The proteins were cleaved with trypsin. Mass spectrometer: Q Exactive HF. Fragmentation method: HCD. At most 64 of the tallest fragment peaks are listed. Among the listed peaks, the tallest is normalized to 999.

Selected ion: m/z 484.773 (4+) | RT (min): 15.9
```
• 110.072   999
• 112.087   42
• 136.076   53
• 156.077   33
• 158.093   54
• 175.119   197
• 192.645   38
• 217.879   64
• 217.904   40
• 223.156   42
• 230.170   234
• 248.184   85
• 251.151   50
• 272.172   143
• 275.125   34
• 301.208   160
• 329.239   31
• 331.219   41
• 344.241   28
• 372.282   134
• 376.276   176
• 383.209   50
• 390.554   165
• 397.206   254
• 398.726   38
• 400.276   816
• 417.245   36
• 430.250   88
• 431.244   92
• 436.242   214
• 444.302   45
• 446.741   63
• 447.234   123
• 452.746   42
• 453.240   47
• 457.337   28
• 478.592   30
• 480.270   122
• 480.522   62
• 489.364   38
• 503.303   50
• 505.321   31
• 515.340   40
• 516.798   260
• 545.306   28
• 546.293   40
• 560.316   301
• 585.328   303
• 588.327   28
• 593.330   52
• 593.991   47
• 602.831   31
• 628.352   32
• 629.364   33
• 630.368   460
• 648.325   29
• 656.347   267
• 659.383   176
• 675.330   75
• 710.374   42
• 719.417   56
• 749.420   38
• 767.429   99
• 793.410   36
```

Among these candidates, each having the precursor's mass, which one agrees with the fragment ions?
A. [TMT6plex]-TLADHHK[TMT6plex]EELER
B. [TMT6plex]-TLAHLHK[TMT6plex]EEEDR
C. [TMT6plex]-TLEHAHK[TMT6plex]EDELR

Pick A, [TMT6plex]-TLADHHK[TMT6plex]EELER. For the b and y ions, the match counts are 14 for A, 4 for B and 4 for C.

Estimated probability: 0.99
Interpreted peaks: H immonium = 110.07, R-NH3 immonium = 112.09, y1-NH3 = 158.09, y1 = 175.12, intact tag = 230.17, int HH = 275.13, b1 = 331.22, y7(3+) = 390.55, y3 = 417.25, y8(3+) = 436.24, b2 = 444.30, b6(2+) = 452.75, precursor-H2O(4+) = 480.27, precursor-NH3(4+) = 480.52, b3 = 515.34, y6(2+) = 516.80, y4 = 546.29, y7(2+) = 585.33, b4 = 630.37, y5 = 675.33, b5-H2O = 749.42, b5 = 767.43